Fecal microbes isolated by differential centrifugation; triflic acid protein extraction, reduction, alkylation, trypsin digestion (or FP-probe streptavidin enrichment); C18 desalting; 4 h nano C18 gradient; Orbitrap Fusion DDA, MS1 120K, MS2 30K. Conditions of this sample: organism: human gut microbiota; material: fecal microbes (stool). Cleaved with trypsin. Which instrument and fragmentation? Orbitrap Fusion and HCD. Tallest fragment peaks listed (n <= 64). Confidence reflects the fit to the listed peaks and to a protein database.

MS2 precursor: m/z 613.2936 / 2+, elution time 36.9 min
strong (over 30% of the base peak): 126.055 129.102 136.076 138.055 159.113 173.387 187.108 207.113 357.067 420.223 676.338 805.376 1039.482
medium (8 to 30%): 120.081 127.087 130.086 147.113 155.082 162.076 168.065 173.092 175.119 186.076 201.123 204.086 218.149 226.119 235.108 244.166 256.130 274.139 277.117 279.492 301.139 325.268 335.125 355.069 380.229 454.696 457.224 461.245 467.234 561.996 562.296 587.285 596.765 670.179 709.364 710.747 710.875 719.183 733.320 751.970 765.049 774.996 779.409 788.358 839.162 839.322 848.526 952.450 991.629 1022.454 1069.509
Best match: SVSFENTATNR - 0.99
Mods: none; Elemental formula: C50H80N16O20; Error: -0.7 ppm; Bond coverage: 7 of 10; Neutral mass: 1224.573 Da; Order taken from the database: S1-V2, A8-N10
Annotation:
  175.119 y1+
  461.245 y4+
  562.296 y5+
  676.338 y6+
  805.376 y7+
  952.450 y8+
  1039.482 y9+
  187.108 b2+
  274.139 b3+
  788.358 y7-NH3+
  1022.454 y9-NH3+
  256.130 b3-H2O+
  159.113 a2+
  120.081 imm(F)